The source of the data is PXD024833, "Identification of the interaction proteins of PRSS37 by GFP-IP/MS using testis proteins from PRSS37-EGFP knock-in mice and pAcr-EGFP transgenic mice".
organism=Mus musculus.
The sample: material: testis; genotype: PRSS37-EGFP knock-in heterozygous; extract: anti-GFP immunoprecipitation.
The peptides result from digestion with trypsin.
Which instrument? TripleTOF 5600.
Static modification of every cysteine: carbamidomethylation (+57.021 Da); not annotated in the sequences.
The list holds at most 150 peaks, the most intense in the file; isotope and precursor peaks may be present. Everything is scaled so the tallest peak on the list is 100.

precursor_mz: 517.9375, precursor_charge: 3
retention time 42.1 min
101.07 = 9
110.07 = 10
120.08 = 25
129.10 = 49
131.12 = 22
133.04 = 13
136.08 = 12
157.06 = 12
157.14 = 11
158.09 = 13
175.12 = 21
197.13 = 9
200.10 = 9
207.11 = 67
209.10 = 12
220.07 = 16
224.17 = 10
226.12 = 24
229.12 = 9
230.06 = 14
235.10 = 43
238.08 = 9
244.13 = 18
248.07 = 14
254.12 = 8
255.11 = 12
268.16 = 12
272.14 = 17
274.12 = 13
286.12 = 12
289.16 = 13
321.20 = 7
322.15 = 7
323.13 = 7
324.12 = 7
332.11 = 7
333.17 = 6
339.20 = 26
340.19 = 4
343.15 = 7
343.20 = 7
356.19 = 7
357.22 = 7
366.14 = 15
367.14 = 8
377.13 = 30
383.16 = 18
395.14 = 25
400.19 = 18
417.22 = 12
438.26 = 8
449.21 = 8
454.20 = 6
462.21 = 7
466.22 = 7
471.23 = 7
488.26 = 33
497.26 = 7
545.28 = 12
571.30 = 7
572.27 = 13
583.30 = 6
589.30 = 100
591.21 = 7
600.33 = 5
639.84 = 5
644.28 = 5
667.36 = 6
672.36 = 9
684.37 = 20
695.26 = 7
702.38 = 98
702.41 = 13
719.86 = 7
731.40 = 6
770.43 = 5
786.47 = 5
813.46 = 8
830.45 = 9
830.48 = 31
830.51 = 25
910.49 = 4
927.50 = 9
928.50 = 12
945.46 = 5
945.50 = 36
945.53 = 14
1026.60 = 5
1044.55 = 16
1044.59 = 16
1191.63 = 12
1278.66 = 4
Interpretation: LCSFVDKLTAQNR (confidence 99%)
Monoisotopic mass: 1550.7875 Da
Mass error: +2.0 ppm
Measured neutral mass: 1550.791 Da
Residues the ladder does not order: none
Identified fragments:
Imm-F	120.08
Imm-C(cam)	133.04
y1-NH3	158.09
y1	175.12
b2	274.12
y2	289.16
b3-H2O	343.15
VDK internal	343.20
CSF-H2O internal	377.13
CSF internal	395.14
y3-NH3	400.19
y3	417.22
y4-NH3	471.23
y4	488.26
y5-H2O	571.30
y5-NH3	572.27
y5	589.30
y11++	639.84
y6-H2O	684.37
y6	702.38
y12++	719.86
y7-NH3	813.46
y7	830.48
y8-H2O	927.50
y8-NH3	928.50
y8	945.50
y9	1044.59
y10	1191.63
y11	1278.66